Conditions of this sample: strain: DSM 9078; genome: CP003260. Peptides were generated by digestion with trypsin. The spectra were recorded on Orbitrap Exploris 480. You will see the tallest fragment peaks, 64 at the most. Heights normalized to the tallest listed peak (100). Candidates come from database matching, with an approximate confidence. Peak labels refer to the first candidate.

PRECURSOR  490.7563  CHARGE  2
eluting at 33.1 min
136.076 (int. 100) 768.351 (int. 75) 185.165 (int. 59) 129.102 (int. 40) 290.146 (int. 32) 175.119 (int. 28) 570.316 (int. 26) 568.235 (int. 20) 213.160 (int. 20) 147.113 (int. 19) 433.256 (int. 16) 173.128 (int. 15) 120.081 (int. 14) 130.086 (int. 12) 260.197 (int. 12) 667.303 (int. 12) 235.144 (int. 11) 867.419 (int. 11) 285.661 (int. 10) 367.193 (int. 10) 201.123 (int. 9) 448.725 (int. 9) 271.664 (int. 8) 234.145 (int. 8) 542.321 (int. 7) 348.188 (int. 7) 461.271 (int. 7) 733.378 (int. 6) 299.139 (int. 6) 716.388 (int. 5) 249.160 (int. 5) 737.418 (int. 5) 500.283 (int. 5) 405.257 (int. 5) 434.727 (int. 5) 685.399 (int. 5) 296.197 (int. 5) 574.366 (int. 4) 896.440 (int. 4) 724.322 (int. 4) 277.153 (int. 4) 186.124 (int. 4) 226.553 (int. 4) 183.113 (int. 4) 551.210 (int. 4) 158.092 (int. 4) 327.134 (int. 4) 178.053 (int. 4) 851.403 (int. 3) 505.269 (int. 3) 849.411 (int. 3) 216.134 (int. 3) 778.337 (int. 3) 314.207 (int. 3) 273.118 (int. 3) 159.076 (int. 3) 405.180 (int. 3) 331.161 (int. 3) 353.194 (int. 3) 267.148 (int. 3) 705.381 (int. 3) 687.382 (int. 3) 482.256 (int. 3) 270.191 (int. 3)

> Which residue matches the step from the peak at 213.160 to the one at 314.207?
With a residue mass of 101.048, threonine (T) matches the gap of 101.047.

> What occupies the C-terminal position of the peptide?
Residue: arginine (R).

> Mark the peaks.
175.119,y1
290.146,y2
568.235,y4
667.303,y5
768.351,y6
867.419,y7
213.160,b2
314.207,b3
158.092,y1-NH3
273.118,y2-NH3
551.210,y4-NH3
849.411,y7-H2O
296.197,b3-H2O
185.165,a2
173.128,internal VT-CO
183.113,internal VT-H2O
201.123,internal VT
136.076,immonium Y

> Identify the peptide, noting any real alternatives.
{"IVTVYDDR": "near certain"}